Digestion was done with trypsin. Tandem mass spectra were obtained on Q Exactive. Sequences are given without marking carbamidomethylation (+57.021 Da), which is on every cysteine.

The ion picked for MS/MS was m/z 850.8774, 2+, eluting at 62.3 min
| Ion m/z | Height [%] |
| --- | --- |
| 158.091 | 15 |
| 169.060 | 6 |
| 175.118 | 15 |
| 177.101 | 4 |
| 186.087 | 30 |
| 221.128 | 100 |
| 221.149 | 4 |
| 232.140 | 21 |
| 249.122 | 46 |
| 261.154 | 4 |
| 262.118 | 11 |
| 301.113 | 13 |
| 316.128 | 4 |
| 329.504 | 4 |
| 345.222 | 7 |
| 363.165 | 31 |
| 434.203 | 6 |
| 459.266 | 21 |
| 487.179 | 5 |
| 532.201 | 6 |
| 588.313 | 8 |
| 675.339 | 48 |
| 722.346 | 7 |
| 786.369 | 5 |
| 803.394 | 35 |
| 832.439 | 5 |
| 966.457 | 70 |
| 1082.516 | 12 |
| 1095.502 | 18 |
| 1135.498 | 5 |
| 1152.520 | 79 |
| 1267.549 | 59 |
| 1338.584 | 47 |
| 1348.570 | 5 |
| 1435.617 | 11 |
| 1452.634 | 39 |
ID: TFNADGEYQSENLGR, almost certain, 99%
Modifications: none
Molecular formula: C71H105N21O28
Precursor mass error: -2.1 ppm
Intensity explained: 93%
Cleavages seen: 13 of 14
Precursor neutral mass: 1699.740 Da
Peaks accounted for: a2 221.128, y10 1152.520, y8 966.457, y11 1267.549, y6 675.339, y12 1338.584, b2 249.122, y13 1452.634, y7 803.394, b3 363.165, int(NA) 186.087, y4 459.266, y2 232.140, y9 1095.502, y1-NH3 158.091, y1 175.118, int(NAD) 301.113, int(FN) 262.118, y13-NH3 1435.617, y5 588.313, y3 345.222, b4 434.203, b5-NH3 532.201, y7-NH3 786.369, y10-NH3 1135.498